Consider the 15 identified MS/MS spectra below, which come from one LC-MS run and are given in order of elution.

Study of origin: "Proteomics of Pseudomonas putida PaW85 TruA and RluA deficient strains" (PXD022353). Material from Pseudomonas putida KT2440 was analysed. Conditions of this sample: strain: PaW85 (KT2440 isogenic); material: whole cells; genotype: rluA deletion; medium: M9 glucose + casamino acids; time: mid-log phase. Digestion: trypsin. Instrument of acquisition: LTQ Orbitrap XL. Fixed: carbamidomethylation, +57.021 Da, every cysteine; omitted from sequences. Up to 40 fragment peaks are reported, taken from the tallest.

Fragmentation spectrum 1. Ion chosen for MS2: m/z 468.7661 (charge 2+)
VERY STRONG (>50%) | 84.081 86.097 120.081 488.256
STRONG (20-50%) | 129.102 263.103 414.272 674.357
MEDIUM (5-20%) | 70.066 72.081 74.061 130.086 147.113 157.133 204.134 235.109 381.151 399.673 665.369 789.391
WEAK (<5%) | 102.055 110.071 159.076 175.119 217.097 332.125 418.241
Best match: TGINHPLGK (99%)
Elemental formula: C41H69N13O12
From protein: 3-dehydroquinate synthase (aroB, Q88CV2)
Organism: Pseudomonas putida
Observed mass: 935.518 Da
Peaks accounted for: 147.113 y1+ | 204.134 y2+ | 414.272 y4+ | 665.369 y6+ | 418.241 y8++ | 159.076 b2+ | 129.102 y1-H2O+ | 130.086 y1-NH3+ | 74.061 a1+ | 70.066 P immonium | 84.081 K-NH3 immonium | 86.097 L/I immonium | 110.071 H immonium

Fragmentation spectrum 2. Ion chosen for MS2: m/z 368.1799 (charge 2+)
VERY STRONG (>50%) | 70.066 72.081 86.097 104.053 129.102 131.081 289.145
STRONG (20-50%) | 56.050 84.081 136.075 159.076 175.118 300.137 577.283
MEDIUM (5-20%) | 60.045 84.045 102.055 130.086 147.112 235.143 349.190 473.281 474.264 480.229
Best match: SAPMAMK (95%)
Elemental formula: C30H54N8O9S2
From protein: DUF541 domain-containing protein (PP_0886, Q88PG4)
Organism: Pseudomonas putida
Observed mass: 734.345 Da
Peaks accounted for: 147.112 y1+ | 349.190 y3+ | 480.229 y4+ | 577.283 y5+ | 289.145 y5++ | 159.076 b2+ | 129.102 y1-H2O+ | 130.086 y1-NH3+ | 60.045 a1+ | 131.081 a2+ | 300.137 APM internal | 70.066 P immonium | 84.081 K-NH3 immonium | 104.053 M immonium

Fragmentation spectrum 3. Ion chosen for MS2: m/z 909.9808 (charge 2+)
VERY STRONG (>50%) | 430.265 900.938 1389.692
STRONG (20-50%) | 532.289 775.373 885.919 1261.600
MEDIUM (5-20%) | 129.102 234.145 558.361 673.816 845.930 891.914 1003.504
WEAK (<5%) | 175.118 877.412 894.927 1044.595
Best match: IRFDQDCGIGVKPVSK (90%)
Elemental formula: C79H131N23O24S
From protein: Isocitrate dehydrogenase [NADP] (icd, Q88FS2)
Organism: Pseudomonas putida
Observed mass: 1817.947 Da
Peaks accounted for: 234.145 y2+ | 430.265 y4+ | 558.361 y5+ | 1044.595 y10+ | 532.289 b4+ | 775.373 b6+ | 1261.600 b11+ | 1389.692 b12+ | 129.102 y1-H2O+

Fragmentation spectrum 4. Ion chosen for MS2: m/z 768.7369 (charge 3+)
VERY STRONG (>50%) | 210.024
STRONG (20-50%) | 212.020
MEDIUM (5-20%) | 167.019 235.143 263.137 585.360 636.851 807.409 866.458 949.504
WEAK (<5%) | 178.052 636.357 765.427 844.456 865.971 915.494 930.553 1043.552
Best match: KPAPAAQTPSPSQQAMQPLIDK (90%)
Elemental formula: C100H166N28O32S
From protein: L,D-TPase catalytic domain-containing protein (PP_1451, Q88MW7)
Organism: Pseudomonas putida
Observed mass: 2303.189 Da
Peaks accounted for: 585.360 y5+ | 844.456 y7+ | 915.494 y8+ | 1043.552 y9+ | 765.427 b8+ | 949.504 b10+

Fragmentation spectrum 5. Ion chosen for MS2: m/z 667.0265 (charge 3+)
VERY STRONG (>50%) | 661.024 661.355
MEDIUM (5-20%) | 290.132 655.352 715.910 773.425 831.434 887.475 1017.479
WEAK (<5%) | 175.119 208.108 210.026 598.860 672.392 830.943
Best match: QPLDDSFKVNRNPVTLR (90%)
Elemental formula: C87H143N27O27
From protein: Transcriptional regulator, GntR family (PP_3649, Q88GR9)
Organism: Pseudomonas putida
Observed mass: 1998.058 Da
Peaks accounted for: 175.119 y1+ | 598.860 y10++ | 672.392 y11++ | 715.910 y12++ | 773.425 y13++ | 830.943 y14++ | 887.475 y15++ | 208.108 b2-H2O+ | 661.024 parent-H2O+++ | 661.355 parent-NH3+++

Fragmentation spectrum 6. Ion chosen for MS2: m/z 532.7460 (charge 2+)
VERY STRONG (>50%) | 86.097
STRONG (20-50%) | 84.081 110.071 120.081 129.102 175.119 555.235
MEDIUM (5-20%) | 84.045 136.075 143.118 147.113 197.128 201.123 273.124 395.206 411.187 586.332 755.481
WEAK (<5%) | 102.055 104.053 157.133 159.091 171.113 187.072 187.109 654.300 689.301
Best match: (pyro)-QLADVCGYR (98%)
Elemental formula: C45H69N13O15S
From protein: Shikimate 5-dehydrogenase (PP_3768, Q88GF6)
Organism: Pseudomonas putida
Observed mass: 1063.477 Da
Peaks accounted for: 175.119 y1+ | 395.206 y3+ | 555.235 y4+ | 654.300 y5+ | 411.187 b4+ | 84.045 a1+ | 197.128 a2+ | 187.072 AD internal | 86.097 L/I immonium | 136.075 Y immonium

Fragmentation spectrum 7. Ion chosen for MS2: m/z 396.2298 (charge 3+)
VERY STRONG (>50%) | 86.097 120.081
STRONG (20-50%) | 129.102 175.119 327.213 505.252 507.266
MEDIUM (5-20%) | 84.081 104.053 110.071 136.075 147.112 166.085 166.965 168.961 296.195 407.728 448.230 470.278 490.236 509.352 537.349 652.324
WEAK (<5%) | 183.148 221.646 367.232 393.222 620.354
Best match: MKLPPLNAFR (99%)
Elemental formula: C55H91N15O12S
From protein: Transcriptional regulator, LysR family (PP_0698, Q88Q00)
Organism: Pseudomonas putida
Observed mass: 1185.668 Da
Peaks accounted for: 175.119 y1+ | 393.222 y3+ | 507.266 y4+ | 620.354 y5+ | 407.728 y7++ | 470.278 b4+ | 490.236 y4-NH3+ | 84.081 K-NH3 immonium | 86.097 L/I immonium | 104.053 M immonium | 120.081 F immonium

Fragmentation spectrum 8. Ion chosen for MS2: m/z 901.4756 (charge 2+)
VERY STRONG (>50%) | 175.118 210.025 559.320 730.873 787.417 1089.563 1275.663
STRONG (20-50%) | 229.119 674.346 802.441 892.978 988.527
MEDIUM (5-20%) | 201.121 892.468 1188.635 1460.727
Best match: LDIGQSVTWKDGIVDR (99%)
Elemental formula: C79H128N22O26
From protein: Dihydrolipoyl dehydrogenase (lpdV, Q88EP9)
Organism: Pseudomonas putida
Observed mass: 1800.937 Da
Peaks accounted for: 175.118 y1+ | 559.320 y5+ | 674.346 y6+ | 802.441 y7+ | 988.527 y8+ | 1089.563 y9+ | 1188.635 y10+ | 1275.663 y11+ | 1460.727 y13+ | 730.873 y13++ | 787.417 y14++ | 229.119 b2+ | 201.121 a2+ | 892.468 parent-H2O++

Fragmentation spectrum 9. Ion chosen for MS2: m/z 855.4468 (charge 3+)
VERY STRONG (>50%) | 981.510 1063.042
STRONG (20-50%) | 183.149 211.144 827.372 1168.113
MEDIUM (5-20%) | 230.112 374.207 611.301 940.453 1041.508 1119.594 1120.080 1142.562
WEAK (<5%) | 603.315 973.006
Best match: SAAPLYPVRPEVAATTLTDEATYK (90%)
Elemental formula: C115H182N28O38
From protein: Acetyl-coenzyme A synthetase 1 (acsA1, Q88EH6)
Organism: Pseudomonas putida
Observed mass: 2563.319 Da
Peaks accounted for: 611.301 y5+ | 827.372 y7+ | 940.453 y8+ | 1041.508 y9+ | 1142.562 y10+ | 981.510 y18++ | 1063.042 y19++ | 1119.594 y20++ | 1168.113 y21++ | 230.112 b3+ | 603.315 b6+ | 973.006 y18-NH3++ | 183.149 PL-CO internal | 211.144 PL internal | 374.207 PLY internal

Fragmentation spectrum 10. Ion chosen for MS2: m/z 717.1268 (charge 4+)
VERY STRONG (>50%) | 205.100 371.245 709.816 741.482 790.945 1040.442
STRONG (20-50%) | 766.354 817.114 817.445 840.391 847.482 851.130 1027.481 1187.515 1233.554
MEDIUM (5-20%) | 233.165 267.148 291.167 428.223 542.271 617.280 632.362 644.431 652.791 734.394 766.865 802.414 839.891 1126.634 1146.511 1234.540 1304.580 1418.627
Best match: GGSNTGLRDDAQLIGFHGDAAAPTAVLLK (90%)
Elemental formula: C124H201N37O41
From protein: Malate synthase G (glcB, Q88QX8)
Organism: Pseudomonas putida
Observed mass: 2864.478 Da
Peaks accounted for: 644.431 y6+ | 741.482 y7+ | 371.245 y7++ | 1126.634 y12+ | 632.362 y13++ | 734.394 y15++ | 790.945 y16++ | 847.482 y17++ | 817.114 y24+++ | 1027.481 b21++ | 840.391 b9-H2O+ | 817.445 y24+++ M+1

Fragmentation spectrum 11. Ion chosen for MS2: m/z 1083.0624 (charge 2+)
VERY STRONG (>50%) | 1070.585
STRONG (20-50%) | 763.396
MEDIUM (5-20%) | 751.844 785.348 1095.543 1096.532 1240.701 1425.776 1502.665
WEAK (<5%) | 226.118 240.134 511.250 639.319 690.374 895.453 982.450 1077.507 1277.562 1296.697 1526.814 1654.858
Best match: EAPAAAGATGGAGIPPIPAVDFSK (90%)
Elemental formula: C97H153N25O31
From protein: Acetyltransferase component of pyruvate dehydrogenase complex (aceF, Q88QZ6)
Organism: Pseudomonas putida
Observed mass: 2164.110 Da
Peaks accounted for: 763.396 y7+ | 1070.585 y10+ | 1240.701 y12+ | 1425.776 y15+ | 1526.814 y16+ | 1654.858 y18+ | 511.250 b6+ | 639.319 b8+ | 982.450 b13+ | 1095.543 b14+ | 240.134 APA internal

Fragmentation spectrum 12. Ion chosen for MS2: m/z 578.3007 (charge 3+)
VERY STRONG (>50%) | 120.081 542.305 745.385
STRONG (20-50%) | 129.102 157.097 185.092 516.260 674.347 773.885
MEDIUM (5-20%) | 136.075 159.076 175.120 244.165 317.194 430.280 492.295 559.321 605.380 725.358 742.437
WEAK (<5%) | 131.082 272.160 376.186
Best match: SALFEVNNIADEIAAR (99%)
Elemental formula: C75H121N21O26
Observed mass: 1731.880 Da
Peaks accounted for: 175.120 y1+ | 317.194 y3+ | 430.280 y4+ | 559.321 y5+ | 674.347 y6+ | 745.385 y7+ | 159.076 b2+ | 272.160 b3+ | 131.082 a2+ | 244.165 a3+ | 376.186 FEV internal | 120.081 F immonium

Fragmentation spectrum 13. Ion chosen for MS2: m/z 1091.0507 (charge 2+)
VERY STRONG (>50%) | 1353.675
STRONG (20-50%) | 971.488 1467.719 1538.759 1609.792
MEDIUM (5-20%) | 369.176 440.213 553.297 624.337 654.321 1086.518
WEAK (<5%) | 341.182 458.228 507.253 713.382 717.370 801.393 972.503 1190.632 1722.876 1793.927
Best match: ETGVALAANPGIDGLFFTGSSR via the M+1 peak (90%)
Elemental formula: C96H150N26O32
Observed mass: 2180.087 Da (M+1 peak)
Peaks accounted for: 507.253 y5+ | 654.321 y6+ | 801.393 y7+ | 971.488 y9+ | 1086.518 y10+ | 1353.675 y13+ | 1467.719 y14+ | 1538.759 y15+ | 1609.792 y16+ | 1722.876 y17+ | 1793.927 y18+ | 458.228 b5+ | 713.382 b8+ | 369.176 b4-H2O+ | 440.213 b5-H2O+ | 553.297 b6-H2O+ | 624.337 b7-H2O+

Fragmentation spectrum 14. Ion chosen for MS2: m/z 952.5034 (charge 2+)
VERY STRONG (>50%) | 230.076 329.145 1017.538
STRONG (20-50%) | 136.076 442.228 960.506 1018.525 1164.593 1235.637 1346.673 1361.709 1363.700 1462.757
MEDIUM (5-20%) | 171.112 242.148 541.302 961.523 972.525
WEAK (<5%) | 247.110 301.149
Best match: DNVLVQAFGPQAADLFAK (90%)
Elemental formula: C87H134N22O26
From protein: Glutamine--fructose-6-phosphate aminotransferase [isomerizing] (glmS, Q88BX8)
Organism: Pseudomonas putida
Observed mass: 1902.992 Da
Peaks accounted for: 960.506 y9+ | 1017.538 y10+ | 1164.593 y11+ | 1235.637 y12+ | 1363.700 y13+ | 1462.757 y14+ | 230.076 b2+ | 329.145 b3+ | 442.228 b4+ | 541.302 b5+ | 1346.673 y13-NH3+ | 301.149 a3+

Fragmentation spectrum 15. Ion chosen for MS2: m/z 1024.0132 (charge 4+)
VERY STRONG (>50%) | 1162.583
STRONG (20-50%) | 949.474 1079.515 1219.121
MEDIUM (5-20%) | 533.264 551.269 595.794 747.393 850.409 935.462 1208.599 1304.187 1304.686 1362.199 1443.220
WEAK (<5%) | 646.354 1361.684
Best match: SMGVKFEAVSTAYDGIIPALLTDKFDMIGSGMTLTQER (90%)
Elemental formula: C180H290N44O58S3
From protein: Amino acid ABC transporter, periplasmic amino acid-binding protein (PP_5024, Q88D05)
Organism: Pseudomonas putida
Observed mass: 4092.024 Da
Peaks accounted for: 533.264 y4+ | 646.354 y5+ | 747.393 y6+ | 935.462 y8+ | 1079.515 y10+ | 1162.583 y21++ | 1219.121 y22++ | 1304.187 y24++ | 1361.684 y25++ | 1443.220 y26++ | 850.409 b8+ | 949.474 b9+ | 1208.599 b12+ | 595.794 b12-H2O++ | 1304.686 y24++ M+1